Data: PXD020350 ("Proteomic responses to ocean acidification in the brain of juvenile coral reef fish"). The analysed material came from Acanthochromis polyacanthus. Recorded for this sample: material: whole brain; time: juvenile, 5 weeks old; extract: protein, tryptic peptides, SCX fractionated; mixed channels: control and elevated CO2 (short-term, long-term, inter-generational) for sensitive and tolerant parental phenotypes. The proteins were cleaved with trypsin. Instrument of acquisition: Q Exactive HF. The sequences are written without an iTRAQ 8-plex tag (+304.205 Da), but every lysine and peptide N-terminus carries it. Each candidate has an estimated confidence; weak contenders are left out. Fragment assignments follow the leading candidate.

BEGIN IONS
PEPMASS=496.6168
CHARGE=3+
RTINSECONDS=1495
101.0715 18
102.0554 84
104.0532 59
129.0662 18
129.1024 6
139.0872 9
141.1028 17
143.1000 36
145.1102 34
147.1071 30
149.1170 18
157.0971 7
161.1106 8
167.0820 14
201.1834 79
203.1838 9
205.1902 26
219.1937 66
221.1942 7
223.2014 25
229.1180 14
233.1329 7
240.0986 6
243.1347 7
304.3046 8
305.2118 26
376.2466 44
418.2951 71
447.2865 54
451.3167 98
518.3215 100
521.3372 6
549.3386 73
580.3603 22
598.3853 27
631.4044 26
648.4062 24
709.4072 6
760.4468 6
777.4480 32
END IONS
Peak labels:
y(1)	451.3167
y(2)	580.3603
b(1)	418.2951
b(2)	549.3386
b(3)	648.4062
b(4)	777.4480
a(2)	521.3372
Imm-E	102.0554
Imm-M	104.0532
cleaved tag	305.2118
Top hit: LMVEMEK
Estimated confidence: 99%
Formula: C51[13C]14H114N14[15N]2O18S2
Mass error: -4.2 ppm
Matched intensity: 40%
Measured neutral mass: 1486.829 Da